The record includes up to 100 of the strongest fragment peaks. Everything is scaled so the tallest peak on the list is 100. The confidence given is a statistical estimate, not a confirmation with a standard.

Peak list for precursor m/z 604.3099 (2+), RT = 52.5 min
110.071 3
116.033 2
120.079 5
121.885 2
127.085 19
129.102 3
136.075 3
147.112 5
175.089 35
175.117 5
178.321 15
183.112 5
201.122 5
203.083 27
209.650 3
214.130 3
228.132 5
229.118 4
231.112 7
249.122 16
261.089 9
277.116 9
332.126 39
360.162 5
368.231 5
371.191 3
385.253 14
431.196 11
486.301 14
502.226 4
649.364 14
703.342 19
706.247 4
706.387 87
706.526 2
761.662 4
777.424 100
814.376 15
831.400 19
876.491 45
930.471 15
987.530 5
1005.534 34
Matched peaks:
175.117 y1+ +R
385.253 y3+ +PL
486.301 y4+ +T
649.364 y5+ +Y
706.387 y6+ +G
777.424 y7+ +A
876.491 y8+ +V
1005.534 y9+ +E
203.083 b2+ +AM
332.126 b3+ +E
431.196 b4+ +V
502.226 b5+ +A
368.231 y3-NH3+
987.530 y9-H2O+
175.089 a2+
201.122 internal-EV-CO
228.132 internal-VAG
229.118 internal-EV
261.089 internal-ME
136.075 imm(Y)
Call: AMEVAGYTPLR
How sure: 99%
Close rivals: -
Modifications: none; Elemental formula: C53H86N14O16S; Monoisotopic mass: 1206.6067 Da; Matched intensity: 72%; Bond coverage: 8 of 10; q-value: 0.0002; Species: Rhodotorula toruloides; Stretches of unproven order: A1-M2, P9-L10

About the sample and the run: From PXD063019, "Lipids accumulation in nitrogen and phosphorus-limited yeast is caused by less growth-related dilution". Organisms in this study: Yarrowia lipolytica and Rhodotorula toruloides. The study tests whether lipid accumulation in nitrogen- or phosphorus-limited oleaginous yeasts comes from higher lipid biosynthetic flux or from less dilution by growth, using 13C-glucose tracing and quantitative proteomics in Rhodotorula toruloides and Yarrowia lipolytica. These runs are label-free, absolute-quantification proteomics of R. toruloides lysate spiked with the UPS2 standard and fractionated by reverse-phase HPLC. Experimental condition: strain: IFO0880; material: cells; method: label-free data-dependent acquisition, Orbitrap Fusion Lumos. Peptides were produced with trypsin as the protease. The fragments were produced by HCD.